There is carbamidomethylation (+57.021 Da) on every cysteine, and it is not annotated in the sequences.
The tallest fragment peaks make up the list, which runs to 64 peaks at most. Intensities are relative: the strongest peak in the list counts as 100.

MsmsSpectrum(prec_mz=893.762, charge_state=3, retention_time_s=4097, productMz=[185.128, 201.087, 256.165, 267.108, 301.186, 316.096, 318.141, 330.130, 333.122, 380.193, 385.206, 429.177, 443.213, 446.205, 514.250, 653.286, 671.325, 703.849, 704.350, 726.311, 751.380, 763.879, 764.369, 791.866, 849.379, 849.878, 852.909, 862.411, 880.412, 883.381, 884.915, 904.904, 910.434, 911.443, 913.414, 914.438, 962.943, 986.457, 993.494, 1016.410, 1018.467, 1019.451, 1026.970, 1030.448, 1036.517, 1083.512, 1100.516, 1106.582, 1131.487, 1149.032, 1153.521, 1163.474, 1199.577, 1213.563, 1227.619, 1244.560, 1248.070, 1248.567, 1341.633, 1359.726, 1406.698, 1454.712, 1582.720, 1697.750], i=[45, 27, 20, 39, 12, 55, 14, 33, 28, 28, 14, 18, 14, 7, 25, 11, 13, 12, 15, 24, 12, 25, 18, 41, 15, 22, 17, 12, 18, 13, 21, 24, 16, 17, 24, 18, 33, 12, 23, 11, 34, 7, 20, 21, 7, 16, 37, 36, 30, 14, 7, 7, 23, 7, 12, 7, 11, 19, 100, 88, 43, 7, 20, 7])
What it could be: {"ALAEEIQVQDGPNDVGEYFM(ox)RPGK": "99%"}
Calculated monoisotopic mass: 2678.2646 Da | Protein: Cytochrome c1 (A0A7M7TDP1) | Protein's organism: Nasonia vitripennis
Marked peaks: {"y3": 301.186, "y6": 751.380, "y7": 914.438, "y9": 1100.516, "y10": 1199.577, "y14": 1582.720, "y14 2+": 791.866, "y15": 1697.750, "y15 2+": 849.379, "y16 2+": 913.414, "y17 2+": 962.943, "y18 2+": 1026.970, "y19 2+": 1083.512, "y22 2+": 1248.070, "b2": 185.128, "b3": 256.165, "b4": 385.206, "b5": 514.250, "y9-CH4SO": 1036.517, "y16-NH3 2+": 904.904, "y18-NH3 2+": 1018.467, "int AEE": 330.130, "int LAEE": 443.213, "y15 2+ 13C": 849.878, "y22 2+ 13C": 1248.567}
Probably mixed in: QGM(ox)LPLTFANASDYDK [z=2] - b3 333.122, b4 446.205, y8 883.381, y9 1030.448, y10 1131.487, y12 1341.633, y13 1454.712

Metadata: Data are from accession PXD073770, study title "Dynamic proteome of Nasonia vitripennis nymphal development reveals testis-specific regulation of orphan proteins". Sample origin: Nasonia vitripennis. Proteomic profiling of heads, legs and testes of Nasonia vitripennis males across four successive pupal stages (white, red-eyed white, bicolor, black nymph), with a focus on testis differentiation. Each tissue and stage was sampled as three independent pools of 64 wasps. The peptides come from proteins digested with trypsin. Analysis was carried out on Q Exactive HF.